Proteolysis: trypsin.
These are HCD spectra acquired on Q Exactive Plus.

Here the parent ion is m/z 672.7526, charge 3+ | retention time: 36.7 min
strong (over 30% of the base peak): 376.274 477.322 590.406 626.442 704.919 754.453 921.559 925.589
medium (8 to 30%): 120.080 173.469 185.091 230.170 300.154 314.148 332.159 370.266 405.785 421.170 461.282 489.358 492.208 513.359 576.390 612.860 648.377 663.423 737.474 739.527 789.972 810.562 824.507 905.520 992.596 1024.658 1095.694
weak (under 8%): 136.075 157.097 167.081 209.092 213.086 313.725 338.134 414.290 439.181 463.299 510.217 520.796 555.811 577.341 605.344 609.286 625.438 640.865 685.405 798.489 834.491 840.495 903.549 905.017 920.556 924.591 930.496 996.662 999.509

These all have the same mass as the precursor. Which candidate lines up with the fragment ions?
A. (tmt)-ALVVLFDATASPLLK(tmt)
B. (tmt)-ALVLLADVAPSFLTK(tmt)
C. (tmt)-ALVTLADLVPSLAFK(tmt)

It's B: (tmt)-ALVLLADVAPSFLTK(tmt). Series b and y, matched ions: 4 for A, 16 for B and 3 for C.

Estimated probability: 99%
Assignments:
120.080 → immonium F
157.097 → internal PS-CO
167.081 → internal PS-H2O
185.091 → internal PS
230.170 → intact tag
300.154 → internal LAD
314.148 → internal PSF-H2O
332.159 → internal PSF
376.274 → y1
414.290 → b2
461.282 → y6^2
477.322 → y2
513.359 → b3
590.406 → y3
626.442 → b4
737.474 → y4
739.527 → b5
810.562 → b6
824.507 → y5
903.549 → y6-H2O
921.559 → y6
925.589 → b7
992.596 → y7
996.662 → a8
1024.658 → b8
1095.694 → b9